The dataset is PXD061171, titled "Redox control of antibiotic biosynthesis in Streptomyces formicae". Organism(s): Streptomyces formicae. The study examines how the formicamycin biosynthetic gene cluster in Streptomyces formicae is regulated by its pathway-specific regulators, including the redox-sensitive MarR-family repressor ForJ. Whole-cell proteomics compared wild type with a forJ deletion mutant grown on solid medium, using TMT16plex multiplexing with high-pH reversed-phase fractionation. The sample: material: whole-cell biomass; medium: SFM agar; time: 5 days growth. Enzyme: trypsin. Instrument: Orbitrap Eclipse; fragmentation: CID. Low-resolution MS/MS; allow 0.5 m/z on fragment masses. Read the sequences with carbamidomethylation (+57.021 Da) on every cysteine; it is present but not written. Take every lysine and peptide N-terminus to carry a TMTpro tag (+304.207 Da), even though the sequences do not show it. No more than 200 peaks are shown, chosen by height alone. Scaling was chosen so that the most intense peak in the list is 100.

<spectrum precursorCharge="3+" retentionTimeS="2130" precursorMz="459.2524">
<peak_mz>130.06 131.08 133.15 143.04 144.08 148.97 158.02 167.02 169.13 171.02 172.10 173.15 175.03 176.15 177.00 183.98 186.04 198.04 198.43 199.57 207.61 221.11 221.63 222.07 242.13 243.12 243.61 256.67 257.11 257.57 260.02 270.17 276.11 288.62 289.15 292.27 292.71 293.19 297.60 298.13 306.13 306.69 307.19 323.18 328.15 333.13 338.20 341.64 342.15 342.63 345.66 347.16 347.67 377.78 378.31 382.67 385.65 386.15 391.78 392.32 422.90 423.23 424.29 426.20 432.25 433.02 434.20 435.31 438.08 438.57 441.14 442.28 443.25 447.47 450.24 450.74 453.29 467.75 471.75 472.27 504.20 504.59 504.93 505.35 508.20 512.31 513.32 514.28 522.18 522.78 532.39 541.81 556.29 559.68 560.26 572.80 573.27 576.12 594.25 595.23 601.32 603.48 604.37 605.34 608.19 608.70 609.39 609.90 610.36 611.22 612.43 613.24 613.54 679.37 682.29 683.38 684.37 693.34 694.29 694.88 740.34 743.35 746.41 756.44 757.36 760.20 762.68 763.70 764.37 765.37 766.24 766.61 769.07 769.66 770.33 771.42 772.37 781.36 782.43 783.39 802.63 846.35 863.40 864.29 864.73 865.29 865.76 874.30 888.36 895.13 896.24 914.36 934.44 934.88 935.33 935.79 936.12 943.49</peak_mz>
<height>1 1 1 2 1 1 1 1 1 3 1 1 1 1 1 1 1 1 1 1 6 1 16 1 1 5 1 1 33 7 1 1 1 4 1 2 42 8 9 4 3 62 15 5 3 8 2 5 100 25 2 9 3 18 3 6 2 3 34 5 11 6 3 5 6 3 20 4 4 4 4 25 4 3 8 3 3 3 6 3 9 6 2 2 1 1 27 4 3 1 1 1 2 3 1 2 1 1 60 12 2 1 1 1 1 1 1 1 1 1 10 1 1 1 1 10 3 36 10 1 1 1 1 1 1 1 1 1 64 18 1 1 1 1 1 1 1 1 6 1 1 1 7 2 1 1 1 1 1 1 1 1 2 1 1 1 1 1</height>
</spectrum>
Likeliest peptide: HAVAVCTGTR (99%)
PTMs: only the fixed ones; Elemental formula: C51[13C]7H99N17[15N]2O17S; Mass error: -0.6 ppm; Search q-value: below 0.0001; Protein: PF00070 family, FAD-dependent NAD(P)-disulfide oxidoreductase (KY5_7475, A0A291QM00); Organism: Streptomyces formicae; Observed mass: 1374.735 Da
Assignments:
mz,ion
342.15,b4(2+)
764.37,y7
306.69,b3(2+)
594.25,y5
693.34,y6
391.78,b5(2+)
257.11,b2(2+)
513.32,b2
442.28,b1
434.20,y4
765.37,y7 iso1
221.63,b1(2+)
595.23,y5 iso1
612.43,b3
683.38,b4
694.29,y6 iso1
347.16,y6(2+)
297.60,y5(2+)
333.13,y3
863.40,y8
432.25,y8(2+)
471.75,b6(2+)
782.43,b5
514.28,b2 iso1
435.31,y4 iso1
443.25,b1 iso1
467.75,y9(2+)
684.37,b4 iso1
601.32,b9(2+)
864.29,y8 iso1
783.39,b5 iso1
613.24,b3 iso1